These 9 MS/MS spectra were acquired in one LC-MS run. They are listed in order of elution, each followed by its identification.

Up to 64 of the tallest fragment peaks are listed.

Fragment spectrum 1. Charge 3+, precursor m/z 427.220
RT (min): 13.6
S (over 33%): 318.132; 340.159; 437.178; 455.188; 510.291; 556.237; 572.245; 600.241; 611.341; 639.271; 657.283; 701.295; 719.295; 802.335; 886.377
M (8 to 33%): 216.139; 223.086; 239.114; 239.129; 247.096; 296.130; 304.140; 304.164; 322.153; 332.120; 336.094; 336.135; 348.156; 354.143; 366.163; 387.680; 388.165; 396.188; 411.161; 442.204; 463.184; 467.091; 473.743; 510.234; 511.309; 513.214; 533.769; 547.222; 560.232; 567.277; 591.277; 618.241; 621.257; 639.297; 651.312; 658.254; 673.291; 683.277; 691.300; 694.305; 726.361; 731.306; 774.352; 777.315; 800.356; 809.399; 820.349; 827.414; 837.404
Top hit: LTTHTDTYTVK
Est. probability: 90%
Elemental formula: C56H90N14O20; Bonds covered: 5 of 10
Peaks accounted for: y4 510.291, y5 611.341, y6 726.361, y7 827.414, b10++ 567.277, y7-H2O 809.399, b6-H2O 651.312

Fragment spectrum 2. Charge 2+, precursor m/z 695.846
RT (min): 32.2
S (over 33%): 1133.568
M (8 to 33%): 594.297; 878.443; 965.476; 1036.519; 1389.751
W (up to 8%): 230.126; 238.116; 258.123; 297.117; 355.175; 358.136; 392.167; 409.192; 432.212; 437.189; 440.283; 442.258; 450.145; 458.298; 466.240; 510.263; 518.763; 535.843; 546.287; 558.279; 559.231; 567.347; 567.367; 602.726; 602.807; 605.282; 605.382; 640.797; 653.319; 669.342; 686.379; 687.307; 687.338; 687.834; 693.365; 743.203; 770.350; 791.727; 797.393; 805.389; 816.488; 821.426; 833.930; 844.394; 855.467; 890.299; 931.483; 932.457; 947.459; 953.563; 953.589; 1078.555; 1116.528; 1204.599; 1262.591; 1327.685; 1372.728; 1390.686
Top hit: WAPASGQVQQYR
Est. probability: 99%
Elemental formula: C62H91N19O18; Bonds covered: 9 of 11
Peaks accounted for: y3 466.240, y4 594.297, y5 693.365, y6 821.426, y7 878.443, y8 965.476, y9 1036.519, y9++ 518.763, y10 1133.568, y11 1204.599, y11++ 602.807, b2 258.123, b3 355.175, b8 797.393, y8-H2O 947.459, y10-H2O++ 558.279, a2 230.126, prec-NH3++ 687.338, prec 1390.686

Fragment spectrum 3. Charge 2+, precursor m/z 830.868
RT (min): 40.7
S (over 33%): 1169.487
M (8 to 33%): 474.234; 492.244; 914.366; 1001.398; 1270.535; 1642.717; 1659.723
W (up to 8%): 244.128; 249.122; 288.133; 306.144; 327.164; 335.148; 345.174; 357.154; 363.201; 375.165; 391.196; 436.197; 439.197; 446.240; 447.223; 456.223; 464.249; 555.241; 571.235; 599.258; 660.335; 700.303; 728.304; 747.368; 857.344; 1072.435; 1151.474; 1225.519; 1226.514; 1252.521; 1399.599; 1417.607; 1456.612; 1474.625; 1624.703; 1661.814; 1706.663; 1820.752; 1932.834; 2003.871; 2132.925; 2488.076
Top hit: SVGFTPASGEEYTC[Carbamidomethyl]R
Est. probability: 99%
Elemental formula: C70H105N19O26S; Bonds covered: 12 of 14
Peaks accounted for: y2 335.148, y3 436.197, y4 599.258, y5 728.304, y6 857.344, y7 914.366, y8 1001.398, y9 1072.435, y10 1169.487, y11 1270.535, y12 1417.607, y13 1474.625, b3 244.128, b4 391.196, b5 492.244, b7 660.335, b8 747.368, y10-H2O 1151.474, y11-H2O 1252.521, y12-H2O 1399.599, y12-H2O++ 700.303, y13-H2O 1456.612, b5-H2O 474.234, a4 363.201, a5 464.249, internal FT 249.122, internal GFT-H2O 288.133, internal GFT 306.144, internal PASGEE 571.235

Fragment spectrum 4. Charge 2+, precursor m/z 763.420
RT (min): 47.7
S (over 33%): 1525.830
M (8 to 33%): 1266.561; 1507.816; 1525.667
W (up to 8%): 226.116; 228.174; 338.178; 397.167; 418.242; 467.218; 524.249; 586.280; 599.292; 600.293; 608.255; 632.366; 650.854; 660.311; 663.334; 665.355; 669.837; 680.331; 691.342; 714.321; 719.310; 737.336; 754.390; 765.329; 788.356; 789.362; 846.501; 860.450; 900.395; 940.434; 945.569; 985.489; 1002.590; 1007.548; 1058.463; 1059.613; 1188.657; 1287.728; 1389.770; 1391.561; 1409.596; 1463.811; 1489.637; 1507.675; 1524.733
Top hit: HTVEGGVLTLTSVGR
Est. probability: 90%
Elemental formula: C65H112N20O22; Bonds covered: 9 of 14
Peaks accounted for: y4 418.242, y6 632.366, y8 846.501, y9 945.569, y10 1002.590, y11 1059.613, y12 1188.657, y13 1287.728, b3 338.178, b4 467.218, b5 524.249, b7 680.331, b10 1007.548, prec 1525.830

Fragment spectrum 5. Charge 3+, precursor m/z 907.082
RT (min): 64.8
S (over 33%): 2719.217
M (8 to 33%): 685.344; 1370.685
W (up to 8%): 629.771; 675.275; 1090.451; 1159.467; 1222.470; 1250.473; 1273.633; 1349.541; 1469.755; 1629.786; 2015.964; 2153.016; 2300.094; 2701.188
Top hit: C[Carbamidomethyl]C[Carbamidomethyl]VFHSDALC[Carbamidomethyl]VPPDFTKPGVC[Carbamidomethyl]PR
Est. probability: 90%
Elemental formula: C117H179N33O34S4; Bonds covered: 8 of 22
Peaks accounted for: y6 685.344, y11 1273.633, y12 1370.685, y13 1469.755, y14 1629.786, y18 2015.964, y19 2153.016, y20 2300.094, b9 1090.451, b10 1250.473, b11 1349.541, b11++ 675.275, a10 1222.470, prec 2719.217

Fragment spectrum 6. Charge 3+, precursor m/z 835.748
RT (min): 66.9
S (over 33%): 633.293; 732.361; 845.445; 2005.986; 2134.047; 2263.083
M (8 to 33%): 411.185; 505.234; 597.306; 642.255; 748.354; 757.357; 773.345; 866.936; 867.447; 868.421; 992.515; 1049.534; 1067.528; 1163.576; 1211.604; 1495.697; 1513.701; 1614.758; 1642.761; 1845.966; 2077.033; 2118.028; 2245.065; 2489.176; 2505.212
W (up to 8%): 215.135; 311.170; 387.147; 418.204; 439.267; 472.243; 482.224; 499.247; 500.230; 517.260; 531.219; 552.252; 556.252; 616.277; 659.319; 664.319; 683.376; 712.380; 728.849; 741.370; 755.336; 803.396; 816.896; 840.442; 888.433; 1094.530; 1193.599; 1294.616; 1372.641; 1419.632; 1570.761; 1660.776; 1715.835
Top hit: EIEGAC[Carbamidomethyl]IKPNVMNGFIVQSNER
Est. probability: 99%
Elemental formula: C106H173N31O35S2; Bonds covered: 15 of 21
Peaks accounted for: y3 418.204, y4 505.234, y5 633.293, y6 732.361, y7 845.445, y8 992.515, y9 1049.534, y10 1163.576, y11 1294.616, y15++ 866.936, y16 1845.966, y17 2005.986, y18 2077.033, y19 2134.047, y19++ 1067.528, y20 2263.083, b5 500.230, b7 773.345, b11 1211.604, b13++ 728.849, b14 1513.701, b14++ 757.357, b15 1660.776, y15-NH3 1715.835, y20-H2O 2245.065, b4-H2O 411.185, b5-H2O 482.224, b6-H2O 642.255, b7-H2O 755.336, b10-H2O 1094.530, b11-H2O 1193.599, b11-H2O++ 597.306, b14-H2O 1495.697, b14-H2O++ 748.354, b15-H2O 1642.761, prec 2505.212, internal PNV 311.170, internal KPNV 439.267, internal PNVMN 556.252

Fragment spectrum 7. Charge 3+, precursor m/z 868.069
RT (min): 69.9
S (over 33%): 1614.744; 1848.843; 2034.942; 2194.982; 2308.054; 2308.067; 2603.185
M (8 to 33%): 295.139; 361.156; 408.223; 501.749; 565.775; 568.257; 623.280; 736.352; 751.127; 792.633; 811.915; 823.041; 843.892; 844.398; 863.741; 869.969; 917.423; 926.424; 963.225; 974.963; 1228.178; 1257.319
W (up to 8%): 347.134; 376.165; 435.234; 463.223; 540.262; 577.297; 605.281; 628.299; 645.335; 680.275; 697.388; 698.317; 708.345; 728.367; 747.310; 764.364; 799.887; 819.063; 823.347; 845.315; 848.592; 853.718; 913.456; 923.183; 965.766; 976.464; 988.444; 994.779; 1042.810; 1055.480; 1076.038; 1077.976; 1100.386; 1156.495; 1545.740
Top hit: FFLC[Carbamidomethyl]SVYAPQC[Carbamidomethyl]VEGEVQRPC[Carbamidomethyl]R
Est. probability: 90%
Elemental formula: C113H172N32O33S3; Bonds covered: 7 of 20
Peaks accounted for: y9++ 565.775, y13 1614.744, y15 1848.843, y17 2034.942, y18 2194.982, y19 2308.067, b2 295.139, b3 408.223, b4 568.257, b7 917.423, b8 988.444, b6-H2O 736.352, a4 540.262, internal LC[Carbamidomethyl]S 361.156

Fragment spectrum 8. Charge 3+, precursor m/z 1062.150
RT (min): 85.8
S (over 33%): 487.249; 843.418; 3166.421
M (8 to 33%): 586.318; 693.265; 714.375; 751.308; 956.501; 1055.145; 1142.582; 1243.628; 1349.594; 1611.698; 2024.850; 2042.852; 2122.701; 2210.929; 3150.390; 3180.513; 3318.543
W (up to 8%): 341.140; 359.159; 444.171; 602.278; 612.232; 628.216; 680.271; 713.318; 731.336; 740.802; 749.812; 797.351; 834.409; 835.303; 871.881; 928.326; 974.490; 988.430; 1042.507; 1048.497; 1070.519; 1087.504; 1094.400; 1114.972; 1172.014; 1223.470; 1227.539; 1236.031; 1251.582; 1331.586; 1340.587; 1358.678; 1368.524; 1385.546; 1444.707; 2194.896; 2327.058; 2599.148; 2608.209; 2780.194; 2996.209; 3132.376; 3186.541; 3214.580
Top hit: DGSTTDSNGQMQYLLESNTWIEQVPNEK
Est. probability: 90%
Elemental formula: C134H206N36O52S; Bonds covered: 12 of 27
Peaks accounted for: y4 487.249, y5 586.318, y6 714.375, y7 843.418, y8 956.501, y9 1142.582, y10 1243.628, y12 1444.707, y22 2608.209, b9 835.303, b11 1094.400, b15 1611.698, b19 2042.852, b5-H2O 444.171, b19-H2O 2024.850, b20-H2O 2210.929

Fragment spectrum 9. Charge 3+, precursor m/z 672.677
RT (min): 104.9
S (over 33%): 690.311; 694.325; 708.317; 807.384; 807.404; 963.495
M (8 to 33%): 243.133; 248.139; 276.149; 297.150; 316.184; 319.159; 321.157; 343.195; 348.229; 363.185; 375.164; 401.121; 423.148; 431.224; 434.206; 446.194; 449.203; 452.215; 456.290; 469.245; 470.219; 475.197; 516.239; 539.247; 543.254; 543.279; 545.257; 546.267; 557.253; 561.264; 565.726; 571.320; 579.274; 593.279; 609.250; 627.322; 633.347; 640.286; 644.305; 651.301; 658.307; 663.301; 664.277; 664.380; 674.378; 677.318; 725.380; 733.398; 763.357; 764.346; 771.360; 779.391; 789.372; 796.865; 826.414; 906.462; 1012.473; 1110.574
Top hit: EVTGTGYVVFGVITTESEK
Est. probability: 99%
Elemental formula: C90H142N20O32; Bonds covered: 9 of 18
Peaks accounted for: y3 363.185, y5 593.279, y6 694.325, y7 807.404, y9 963.495, y10 1110.574, b6 545.257, b7 708.317, b8 807.384, b9 906.462, y4-NH3 475.197, b5-H2O 470.219, b7-H2O 690.311, b8-H2O 789.372, a8 779.391, internal ITT 316.184

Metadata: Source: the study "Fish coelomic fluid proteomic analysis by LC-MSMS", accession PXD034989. The protease used was trypsin. Note that the instrument was timsTOF Pro.